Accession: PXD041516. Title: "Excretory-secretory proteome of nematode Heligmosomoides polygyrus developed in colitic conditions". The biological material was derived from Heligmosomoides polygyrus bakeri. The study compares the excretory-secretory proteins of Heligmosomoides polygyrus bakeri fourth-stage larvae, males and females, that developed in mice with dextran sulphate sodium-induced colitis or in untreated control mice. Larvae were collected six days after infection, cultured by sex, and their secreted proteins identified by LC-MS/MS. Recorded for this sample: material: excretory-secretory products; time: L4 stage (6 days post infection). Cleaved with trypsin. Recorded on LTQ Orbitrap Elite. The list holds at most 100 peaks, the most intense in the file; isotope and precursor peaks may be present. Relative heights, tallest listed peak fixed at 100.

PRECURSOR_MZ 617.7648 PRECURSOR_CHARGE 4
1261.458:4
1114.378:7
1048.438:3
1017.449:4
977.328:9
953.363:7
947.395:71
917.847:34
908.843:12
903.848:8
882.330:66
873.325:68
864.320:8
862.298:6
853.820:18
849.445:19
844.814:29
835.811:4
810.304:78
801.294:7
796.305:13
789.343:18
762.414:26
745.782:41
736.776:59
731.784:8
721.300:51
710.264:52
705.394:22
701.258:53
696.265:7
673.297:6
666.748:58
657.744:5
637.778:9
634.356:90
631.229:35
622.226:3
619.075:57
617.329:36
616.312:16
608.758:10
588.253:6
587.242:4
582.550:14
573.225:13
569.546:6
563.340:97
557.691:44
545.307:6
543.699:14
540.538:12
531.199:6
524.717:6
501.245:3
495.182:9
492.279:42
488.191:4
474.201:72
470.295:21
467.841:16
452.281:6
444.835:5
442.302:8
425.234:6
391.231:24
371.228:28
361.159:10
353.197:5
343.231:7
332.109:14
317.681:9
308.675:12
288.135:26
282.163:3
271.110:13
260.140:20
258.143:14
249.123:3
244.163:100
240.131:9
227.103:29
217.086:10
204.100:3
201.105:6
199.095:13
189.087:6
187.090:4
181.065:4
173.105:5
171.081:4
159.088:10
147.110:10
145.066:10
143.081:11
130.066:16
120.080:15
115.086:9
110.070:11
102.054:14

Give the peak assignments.
- 244.163: y2 +PK
- 391.231: y3 +F
- 492.279: y4 +T
- 282.163: y5++ +A
- 634.356: y6 +A
- 317.681: y6++
- 705.394: y7 +A
- 353.197: y7++
- 762.414: y8 +G
- 849.445: y9 +S
- 495.182: b4
- 862.298: b7 +HDD
- 977.328: b8 +D
- 1114.378: b9 +H
- 557.691: b9++
- 1261.458: b10 +F
- 631.229: b10++
- 666.748: b11++ +A
- 444.835: b11+++
- 710.264: b12++ +S
- 745.782: b13++ +A
- 810.304: b14++ +E
- 540.538: b14+++
- 853.820: b15++ +S
- 569.546: b15+++
- 882.330: b16++ +G
- 917.847: b17++ +A
- 953.363: b18++ +A
- 545.307: y5-H2O
- 308.675: y6-H2O++
- 622.226: b10-H2O++
- 657.744: b11-H2O++
- 701.258: b12-H2O++
- 736.776: b13-H2O++
- 801.294: b14-H2O++
- 844.814: b15-H2O++
- 873.325: b16-H2O++
- 908.843: b17-H2O++
- 115.086: AA-CO internal
- 143.081: AA internal
- 249.123: TF internal
- 102.054: E immonium
- 110.070: H immonium
- 120.080: F immonium

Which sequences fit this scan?
[Acetyl]-ADEHHDDDHFASAESGAAATFPK
Certainty: 0.99
Competing matches: none

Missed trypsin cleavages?
Zero.

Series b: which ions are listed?
b4, b7, b8, b9, b10, b11, b12, b13, b14, b15, b16, b17 and b18.

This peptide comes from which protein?
Eukaryotic translation initiation factor 5A (HPBE_LOCUS11751, A0A183FUA7), residues 2 to 24.